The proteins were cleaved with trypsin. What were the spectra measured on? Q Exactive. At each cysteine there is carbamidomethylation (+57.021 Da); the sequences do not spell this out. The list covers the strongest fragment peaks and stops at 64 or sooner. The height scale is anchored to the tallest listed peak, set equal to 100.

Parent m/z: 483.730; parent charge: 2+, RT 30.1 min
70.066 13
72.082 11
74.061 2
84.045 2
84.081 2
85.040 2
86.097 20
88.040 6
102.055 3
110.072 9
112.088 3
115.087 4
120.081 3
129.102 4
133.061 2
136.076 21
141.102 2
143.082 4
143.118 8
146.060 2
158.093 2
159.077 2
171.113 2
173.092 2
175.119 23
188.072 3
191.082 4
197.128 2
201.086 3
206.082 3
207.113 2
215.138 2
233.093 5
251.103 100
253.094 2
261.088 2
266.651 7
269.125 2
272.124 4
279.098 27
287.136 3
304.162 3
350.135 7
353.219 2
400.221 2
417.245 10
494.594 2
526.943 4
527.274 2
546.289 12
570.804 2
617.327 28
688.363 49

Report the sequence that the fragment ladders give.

The precursor m/z of 483.730 at charge 2+ translates to a neutral mass of 965.445 Da.

y ions in order from the C-terminus, measured from water plus a proton (19.018):
y1 175.119: +156.101 = R
y2 304.162: +129.043 = E
y3 417.245: +113.083 = L/I
y4 546.289: +129.044 = E
y5 617.327: +71.038 = A
y6 688.363: +71.036 = A
Going from the last y ion to the whole peptide (MH+): 278.09 = a gap, perhaps D + Y, or F + M, or M + M(+15.99)

b series, N-terminal residue first, counted from a proton (1.007):
b2 279.098: +278.091 = a gap, perhaps D + Y, or F + M, or M + M(+15.99)
b3 350.135: +71.037 = A

These steps get as far as [gap 278.091]AAELER, leaving the gaps open. Any L could be I.

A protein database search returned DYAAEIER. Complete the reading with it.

- DY: calculated 278.090, observed 278.091
Total: 965.445 Da calculated, 965.445 Da from the precursor.

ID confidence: 99%
Assigned peaks: a2 (251.103); y6 (688.363); y5 (617.327); b2 (279.098); y1 (175.119); imm(Y) (136.076); imm(L/I) (86.097); y4 (546.289); y3 (417.245); b3 (350.135); a1 (88.040); internal AA-CO (115.087); internal AA (143.082); internal AAE (272.124); y2 (304.162); internal AE (201.086); imm(R-NH3) (112.088); y2-NH3 (287.136); imm(E) (102.055); b2-H2O (261.088); y1-NH3 (158.093); internal AE-CO (173.092); y3-NH3 (400.221); imm(E-H2O) (84.045)